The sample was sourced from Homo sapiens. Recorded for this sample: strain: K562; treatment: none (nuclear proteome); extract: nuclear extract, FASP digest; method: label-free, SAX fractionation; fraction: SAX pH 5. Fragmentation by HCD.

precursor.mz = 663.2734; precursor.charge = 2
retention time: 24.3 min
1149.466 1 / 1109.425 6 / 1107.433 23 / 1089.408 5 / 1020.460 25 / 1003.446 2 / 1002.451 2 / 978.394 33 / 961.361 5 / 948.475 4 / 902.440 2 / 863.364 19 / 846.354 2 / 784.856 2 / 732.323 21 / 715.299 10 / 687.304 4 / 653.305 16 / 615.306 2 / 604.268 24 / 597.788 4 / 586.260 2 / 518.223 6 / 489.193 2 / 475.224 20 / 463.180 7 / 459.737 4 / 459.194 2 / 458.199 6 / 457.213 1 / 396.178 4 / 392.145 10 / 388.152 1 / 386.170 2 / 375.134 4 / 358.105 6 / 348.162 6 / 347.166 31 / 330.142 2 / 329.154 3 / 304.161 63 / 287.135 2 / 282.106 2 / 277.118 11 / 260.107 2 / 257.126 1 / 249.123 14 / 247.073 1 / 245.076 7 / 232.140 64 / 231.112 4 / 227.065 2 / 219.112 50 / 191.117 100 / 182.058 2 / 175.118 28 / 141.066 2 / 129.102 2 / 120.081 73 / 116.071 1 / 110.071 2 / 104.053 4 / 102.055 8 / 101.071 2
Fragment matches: 175.118 y1 +R | 232.140 y2 +G | 347.166 y3 +N[Deamidated] | 475.224 y4 +Q | 604.268 y5 +E | 732.323 y6 +Q | 863.364 y7 +M | 978.394 y8 +D | 1107.433 y9 +E | 219.112 b2 +AF | 463.180 b4 +ED | 329.154 y3-H2O | 457.213 y4-H2O | 458.199 y4-NH3 | 586.260 y5-H2O | 715.299 y6-NH3 | 330.142 b3-H2O | 961.361 b8-H2O | 191.117 a2 | 227.065 internal-ED-H2O | 245.076 internal-ED | 247.073 internal-DM | 249.123 internal-FE-CO | 260.107 internal-MQ | 277.118 internal-FE | 375.134 internal-DMQ | 392.145 internal-FED | 101.071 immonium Q | 102.055 immonium E | 104.053 immonium M | 120.081 immonium F
Top candidate: AFEDMQEQN[Deamidated]GR, firm, 99%
Modifications: deamidation on N9
Bond coverage: 9 of 10
Stretches of unproven order: A1-F2